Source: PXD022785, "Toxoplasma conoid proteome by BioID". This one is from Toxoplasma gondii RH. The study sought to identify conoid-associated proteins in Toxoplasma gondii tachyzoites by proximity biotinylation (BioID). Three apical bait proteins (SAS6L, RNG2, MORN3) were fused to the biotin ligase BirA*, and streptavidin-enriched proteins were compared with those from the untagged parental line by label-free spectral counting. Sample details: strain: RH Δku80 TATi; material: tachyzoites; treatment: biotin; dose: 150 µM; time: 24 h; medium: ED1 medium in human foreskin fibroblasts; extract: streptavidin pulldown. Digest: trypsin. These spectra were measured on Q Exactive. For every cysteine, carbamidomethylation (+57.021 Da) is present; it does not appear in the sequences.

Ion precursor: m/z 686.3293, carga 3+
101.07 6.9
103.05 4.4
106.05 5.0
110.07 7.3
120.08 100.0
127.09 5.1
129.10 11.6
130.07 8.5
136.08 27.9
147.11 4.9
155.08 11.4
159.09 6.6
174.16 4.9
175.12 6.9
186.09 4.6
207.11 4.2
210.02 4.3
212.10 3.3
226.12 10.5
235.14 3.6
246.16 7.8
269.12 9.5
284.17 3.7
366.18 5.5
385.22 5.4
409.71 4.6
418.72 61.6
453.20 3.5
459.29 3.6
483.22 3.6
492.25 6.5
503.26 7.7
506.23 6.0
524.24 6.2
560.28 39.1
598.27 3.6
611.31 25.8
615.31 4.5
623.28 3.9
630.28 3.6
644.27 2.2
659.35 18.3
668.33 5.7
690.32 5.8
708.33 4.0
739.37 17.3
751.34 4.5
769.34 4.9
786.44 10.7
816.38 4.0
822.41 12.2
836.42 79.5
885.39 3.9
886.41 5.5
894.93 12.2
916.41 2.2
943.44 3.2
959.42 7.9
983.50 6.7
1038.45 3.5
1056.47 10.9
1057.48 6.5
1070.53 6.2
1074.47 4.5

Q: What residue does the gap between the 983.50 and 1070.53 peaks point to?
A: They sit 87.03 apart, and that matches serine (S) (residue mass 87.03).

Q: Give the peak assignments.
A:
mz,ion
147.11,y1 +K
284.17,y2 +H
385.22,y3 +T
611.31,y5 +PE
739.37,y7 +GA
836.42,y8 +P
418.72,y8^2
983.50,y9 +F
492.25,y9^2
1070.53,y10 +S
894.93,y18^2
269.12,b4
366.18,b5 +P
453.20,b6 +S
524.24,b7 +A
769.34,b10 +GST
916.41,b11 +F
1074.47,b13 +AS
129.10,y1-H2O
409.71,y8-H2O^2
886.41,y18-NH3^2
506.23,b7-H2O
751.34,b10-H2O
1056.47,b13-H2O
127.09,int(GP-CO)
155.08,int(GP)
212.10,int(GGP)
226.12,int(PGA)
110.07,immonium H
120.08,immonium F

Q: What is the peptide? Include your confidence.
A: GGGPPSAGSTFASFPGAPETHK (confidence 0.99)

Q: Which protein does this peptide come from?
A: Uncharacterized protein (BN1205_011000, V4Z2T9), residues 2349 to 2370.

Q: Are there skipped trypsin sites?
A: Missed sites: 0.